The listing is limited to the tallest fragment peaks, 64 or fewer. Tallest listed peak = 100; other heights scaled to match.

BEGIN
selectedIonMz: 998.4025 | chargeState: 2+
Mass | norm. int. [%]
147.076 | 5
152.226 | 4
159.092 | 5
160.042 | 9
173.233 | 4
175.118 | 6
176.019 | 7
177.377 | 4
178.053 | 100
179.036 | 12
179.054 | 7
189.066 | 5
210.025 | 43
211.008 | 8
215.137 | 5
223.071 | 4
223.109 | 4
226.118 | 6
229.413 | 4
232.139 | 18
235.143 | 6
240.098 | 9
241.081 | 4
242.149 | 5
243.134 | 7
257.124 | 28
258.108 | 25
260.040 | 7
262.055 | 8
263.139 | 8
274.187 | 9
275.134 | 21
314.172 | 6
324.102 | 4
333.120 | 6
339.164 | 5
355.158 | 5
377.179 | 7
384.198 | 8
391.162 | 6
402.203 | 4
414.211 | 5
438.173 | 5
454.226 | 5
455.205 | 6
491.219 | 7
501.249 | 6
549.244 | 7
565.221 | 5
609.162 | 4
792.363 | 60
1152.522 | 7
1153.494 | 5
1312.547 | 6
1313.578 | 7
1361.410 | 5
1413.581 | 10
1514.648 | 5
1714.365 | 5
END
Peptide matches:
1) MGGSSYTC[Carbamidomethyl]SC[Carbamidomethyl]LPGFSGDGR (firm)
Mods: carbamidomethylation on C8 and carbamidomethylation on C10 | Formula: C80H122N24O30S3 | Matched intensity: 20% | Bonds covered: 9 of 18 | Protein: Nidogen-1 (Nid1, P10493) | Location: 778-796 | Taxon: Mus musculus | Observed mass: 1994.790 Da | Specificity: one end was not made by the enzyme
Peak assignments:
175.118 → y(1)
232.139 → y(2)
491.219 → y(5)
792.363 → y(8)
1152.522 → y(11)
1312.547 → y(12)
1413.581 → y(13)
189.066 → b(2)
333.120 → b(4)

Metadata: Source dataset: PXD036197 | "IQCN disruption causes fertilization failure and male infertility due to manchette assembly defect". The origin of the sample is Mus musculus. Experimental condition: strain: C57BL/6J; material: testis; time: 8 weeks of age; extract: calmodulin immunoprecipitation eluate. Proteolysis: trypsin. Note that the instrument was Q Exactive HF. Note that fragments of known charge are reported as if singly charged.